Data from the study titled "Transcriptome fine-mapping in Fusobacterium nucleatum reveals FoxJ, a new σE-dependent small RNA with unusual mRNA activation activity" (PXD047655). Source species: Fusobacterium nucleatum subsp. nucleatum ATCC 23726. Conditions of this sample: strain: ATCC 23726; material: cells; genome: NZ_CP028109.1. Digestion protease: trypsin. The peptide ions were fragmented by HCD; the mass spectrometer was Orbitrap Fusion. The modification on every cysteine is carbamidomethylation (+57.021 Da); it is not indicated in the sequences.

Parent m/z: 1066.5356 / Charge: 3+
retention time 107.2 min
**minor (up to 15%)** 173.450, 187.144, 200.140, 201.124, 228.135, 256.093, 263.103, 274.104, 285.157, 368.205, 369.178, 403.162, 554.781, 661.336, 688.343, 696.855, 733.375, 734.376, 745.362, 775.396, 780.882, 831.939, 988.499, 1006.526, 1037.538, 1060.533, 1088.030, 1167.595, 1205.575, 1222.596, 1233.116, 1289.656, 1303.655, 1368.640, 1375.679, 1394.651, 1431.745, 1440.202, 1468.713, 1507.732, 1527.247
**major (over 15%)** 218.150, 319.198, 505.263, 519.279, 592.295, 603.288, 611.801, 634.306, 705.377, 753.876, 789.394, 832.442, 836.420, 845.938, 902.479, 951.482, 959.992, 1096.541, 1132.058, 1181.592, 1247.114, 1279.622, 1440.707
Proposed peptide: NPRPTRAEANDVANAILDGTDAVMLSGETAK
Confidence in the match: 0.50
Not ruled out: NPRPTRAEANDVANAIIDGTDAVMLSGETAK (0.50)
I/L variants: identical fragment masses.
Precursor neutral mass: 3196.585 Da
Labelled peaks under the best match: 218.150 = y2+, 319.198 = y3+, 505.263 = y5+, 592.295 = y6+, 705.377 = y7+, 836.420 = y8+, 1006.526 = y10+, 1279.622 = y13+, 1394.651 = y14+, 1507.732 = y15+, 368.205 = b3+, 1222.596 = b11+, 611.801 = b11++, 661.336 = b12++, 696.855 = b13++, 753.876 = b14++, 789.394 = b15++, 845.938 = b16++, 902.479 = b17++, 959.992 = b18++, 988.499 = b19++, 1096.541 = b21++, 1132.058 = b22++, 1181.592 = b23++, 1247.114 = b24++, 1303.655 = b25++, 1375.679 = b27++, 1440.202 = b28++, 200.140 = y2-H2O+, 201.124 = y2-NH3+, 1205.575 = b11-NH3+, 603.288 = b11-NH3++, 745.362 = b14-NH3++, 780.882 = b15-NH3++, 951.482 = b18-NH3++, 1088.030 = b21-NH3++, 1060.533 = p-H2O+++, 256.093 = int. DGT-H2O, 274.104 = int. DGT, 285.157 = int. VAN, 1440.707 = b28++ 13C